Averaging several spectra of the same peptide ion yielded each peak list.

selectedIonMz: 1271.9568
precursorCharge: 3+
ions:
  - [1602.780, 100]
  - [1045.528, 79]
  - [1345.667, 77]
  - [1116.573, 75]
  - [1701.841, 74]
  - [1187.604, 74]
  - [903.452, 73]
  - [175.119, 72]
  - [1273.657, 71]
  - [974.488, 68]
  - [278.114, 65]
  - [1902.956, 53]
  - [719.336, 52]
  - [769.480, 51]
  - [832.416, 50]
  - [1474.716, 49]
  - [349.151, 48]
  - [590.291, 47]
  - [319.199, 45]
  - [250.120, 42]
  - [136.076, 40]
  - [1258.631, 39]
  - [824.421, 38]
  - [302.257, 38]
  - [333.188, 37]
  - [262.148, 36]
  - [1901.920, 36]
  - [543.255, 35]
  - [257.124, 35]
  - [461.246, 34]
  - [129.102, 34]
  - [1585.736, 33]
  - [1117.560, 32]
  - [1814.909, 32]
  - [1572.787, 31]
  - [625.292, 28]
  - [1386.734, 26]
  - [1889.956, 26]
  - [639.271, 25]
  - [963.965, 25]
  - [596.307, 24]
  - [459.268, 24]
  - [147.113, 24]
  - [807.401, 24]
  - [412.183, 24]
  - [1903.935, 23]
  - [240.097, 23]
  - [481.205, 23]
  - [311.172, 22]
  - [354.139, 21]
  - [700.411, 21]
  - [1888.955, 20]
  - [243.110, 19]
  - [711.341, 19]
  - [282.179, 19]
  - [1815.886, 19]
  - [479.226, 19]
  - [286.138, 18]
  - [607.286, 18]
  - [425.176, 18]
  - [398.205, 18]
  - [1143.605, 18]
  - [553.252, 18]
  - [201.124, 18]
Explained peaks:
mz,ion
1045.53,y10
1345.67,y14
1116.57,y11
1187.60,y12
903.45,y8
175.12,y1
974.49,y9
719.34,y6
832.42,y7
1474.72,y15
590.29,y5
1258.63,y13
333.19,y3
262.15,y2
461.25,y4
1585.74,y16-H2O
1117.56,y11 iso1
807.40,b15++
1815.89,y18
Match: DQVGLAVAEMDRVTQQN[+0.9840]AALVEESAAAAAALEEQASR
Estimated probability: 90%
Mods: deamidation on N17; Chemical formula: C157H261N47O61S; Calculated mass: 3812.8487 Da; Intensity explained: 40%; Bonds covered: 17 of 36; Protein's organism: Escherichia coli

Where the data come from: Source organism: Escherichia coli. Fragmentation technique: HCD.